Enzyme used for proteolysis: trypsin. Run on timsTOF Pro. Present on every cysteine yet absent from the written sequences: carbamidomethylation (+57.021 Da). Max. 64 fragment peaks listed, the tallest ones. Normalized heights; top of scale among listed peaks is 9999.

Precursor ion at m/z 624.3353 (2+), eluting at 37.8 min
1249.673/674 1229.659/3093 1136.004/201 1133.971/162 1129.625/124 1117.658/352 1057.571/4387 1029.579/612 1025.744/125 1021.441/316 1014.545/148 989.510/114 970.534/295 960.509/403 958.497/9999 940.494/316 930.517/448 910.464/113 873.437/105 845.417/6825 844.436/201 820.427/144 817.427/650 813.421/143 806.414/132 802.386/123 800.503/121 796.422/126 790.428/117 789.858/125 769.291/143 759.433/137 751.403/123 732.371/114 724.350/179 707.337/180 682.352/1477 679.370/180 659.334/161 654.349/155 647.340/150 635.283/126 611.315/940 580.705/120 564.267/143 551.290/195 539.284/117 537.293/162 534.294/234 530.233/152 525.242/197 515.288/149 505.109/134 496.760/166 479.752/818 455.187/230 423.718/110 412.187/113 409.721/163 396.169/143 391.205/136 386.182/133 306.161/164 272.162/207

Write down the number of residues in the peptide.
The peptide has 11 residues.

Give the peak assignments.
611.315 b5
306.161 b5(2+)
682.352 b6 +A
845.417 b7 +Y
958.497 b8 +L
479.752 b8(2+)
1057.571 b9 +V
272.162 y3-H2O
940.494 b8-H2O
1029.579 a9

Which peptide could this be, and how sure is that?
RPELDAYLVAT (0.95)

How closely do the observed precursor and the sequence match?
Error in ppm: +0.2 (calculated m/z 624.3352).

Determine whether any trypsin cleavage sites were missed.
None were missed.